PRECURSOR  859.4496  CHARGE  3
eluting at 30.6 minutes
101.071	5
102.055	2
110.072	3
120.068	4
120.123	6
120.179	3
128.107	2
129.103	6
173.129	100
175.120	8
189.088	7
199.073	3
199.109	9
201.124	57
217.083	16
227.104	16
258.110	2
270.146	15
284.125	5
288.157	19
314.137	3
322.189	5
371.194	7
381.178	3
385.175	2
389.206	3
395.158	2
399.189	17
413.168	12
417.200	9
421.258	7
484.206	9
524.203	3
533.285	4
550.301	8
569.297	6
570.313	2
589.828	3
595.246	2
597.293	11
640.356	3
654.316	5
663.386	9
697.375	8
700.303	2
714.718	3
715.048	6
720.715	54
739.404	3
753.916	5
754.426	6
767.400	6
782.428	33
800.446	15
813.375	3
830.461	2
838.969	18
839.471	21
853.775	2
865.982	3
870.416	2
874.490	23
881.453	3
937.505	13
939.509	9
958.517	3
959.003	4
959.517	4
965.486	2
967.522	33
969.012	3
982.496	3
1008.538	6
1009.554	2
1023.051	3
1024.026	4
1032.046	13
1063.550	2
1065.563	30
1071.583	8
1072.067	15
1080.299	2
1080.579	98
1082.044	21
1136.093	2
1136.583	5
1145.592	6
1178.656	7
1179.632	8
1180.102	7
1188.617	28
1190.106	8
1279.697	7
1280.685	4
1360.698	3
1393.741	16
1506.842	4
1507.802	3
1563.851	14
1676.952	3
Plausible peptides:
- TVSEPEGEALGINTIGAHHLEVFR (confidence 99%)
Molecular formula: C113H178N32O37; Theoretical neutral mass: 2575.3031 Da; Precursor error: +9.3 ppm; Intensity explained: 75%; Bonds covered: 21 of 23; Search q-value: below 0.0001; From protein: UDP-N-acetylglucosamine pyrophosphorylase (C3Y92_20495, A0A4P6HQQ7); Location: 147-170; Measured neutral mass: 2575.327 Da; Residues the ladder does not order: T1-V2, G7-E8
Fragment assignments:
mz,ion
173.129,a2
1080.579,y20 2+
201.124,b2
967.522,y18 2+
782.428,y14 2+
1065.563,y9
1188.617,y22 2+
874.490,y16 2+
839.471,y15 2+ M+1
288.157,b3
838.969,y15 2+
399.189,b4-H2O
1393.741,y12
227.104,internal EP
217.083,internal SE
800.446,y6
270.146,b3-H2O
1563.851,y14
937.505,y7
1032.046,y19 2+
413.168,internal EPEG
597.293,internal PEGEAL
199.109,internal EP-CO
663.386,y5
417.200,b4
484.206,internal PEGEA
697.375,y12 2+
550.301,y4
175.120,y1
1178.656,y10
1279.697,y11
371.194,internal GEAL
421.258,y3
1180.102,y22-NH3 2+
189.088,internal SE-CO
1008.538,y8
753.916,y13 2+
322.189,y2
1136.583,y21-NH3 2+
284.125,internal PEG
533.285,y9 2+
959.003,y18-NH3 2+
199.073,internal SE-H2O
589.828,y10 2+
389.206,a4
110.072,immonium H
314.137,internal SEP
958.517,y18-H2O 2+
640.356,y11 2+
865.982,y16-NH3 2+
830.461,y15-NH3 2+
1136.093,y21-H2O 2+
853.775,parent-NH3 3+
258.110,internal GEA
102.055,immonium E

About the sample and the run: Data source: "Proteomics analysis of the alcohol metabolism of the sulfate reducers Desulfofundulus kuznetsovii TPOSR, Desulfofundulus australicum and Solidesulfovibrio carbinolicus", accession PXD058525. Protein digestion was performed with trypsin. These are HCD spectra acquired on Orbitrap Exploris 480.